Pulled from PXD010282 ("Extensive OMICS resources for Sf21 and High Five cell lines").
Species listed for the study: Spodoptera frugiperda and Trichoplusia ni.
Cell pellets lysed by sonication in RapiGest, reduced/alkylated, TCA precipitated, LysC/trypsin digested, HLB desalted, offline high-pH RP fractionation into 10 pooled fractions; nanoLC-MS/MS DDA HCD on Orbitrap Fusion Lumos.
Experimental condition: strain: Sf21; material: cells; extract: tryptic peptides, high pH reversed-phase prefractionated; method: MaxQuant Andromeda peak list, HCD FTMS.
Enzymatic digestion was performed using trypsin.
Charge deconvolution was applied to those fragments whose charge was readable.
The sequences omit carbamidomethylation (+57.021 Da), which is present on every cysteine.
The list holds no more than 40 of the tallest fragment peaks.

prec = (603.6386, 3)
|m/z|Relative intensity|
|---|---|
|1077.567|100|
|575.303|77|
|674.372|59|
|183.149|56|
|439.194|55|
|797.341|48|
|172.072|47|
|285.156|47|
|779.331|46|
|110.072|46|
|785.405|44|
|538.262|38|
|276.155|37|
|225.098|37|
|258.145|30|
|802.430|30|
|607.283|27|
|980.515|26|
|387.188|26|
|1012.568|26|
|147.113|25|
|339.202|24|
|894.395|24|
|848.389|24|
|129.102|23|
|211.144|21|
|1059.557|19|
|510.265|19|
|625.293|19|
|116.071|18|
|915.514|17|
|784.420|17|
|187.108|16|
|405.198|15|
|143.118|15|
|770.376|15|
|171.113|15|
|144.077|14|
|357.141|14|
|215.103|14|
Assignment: HSVDVSN[+0.9840]GPLQVGLEEK (confidence 95%)
PTMs: deamidation on N7
Share of listed intensity explained: 79%
Bond coverage: 12 of 16
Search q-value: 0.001
Precursor neutral mass: 1807.894 Da
Order not shown by the fragments: H1-S2, V3-D4, N7-G8, G13-L14
Ions assigned:
H immonium: 110.07
y1-18: 129.10
internal GL-28: 143.12
y1: 147.11
internal GL: 171.11
internal PL-28: 183.15
internal SV: 187.11
internal PL: 211.14
internal VD: 215.10
b2: 225.10
y2-18: 258.15
y2: 276.16
internal QVG: 285.16
internal PLQ: 339.20
internal SN[+0.9840]GP: 357.14
y3-18: 387.19
y3: 405.20
b4: 439.19
a5: 510.27
b5: 538.26
y5: 575.30
b6-18: 607.28
b6: 625.29
y6: 674.37
b8-18: 779.33
y7-18: 784.42
y7-17: 785.41
b8: 797.34
y7: 802.43
b9: 894.40
y8: 915.51
y9: 1012.57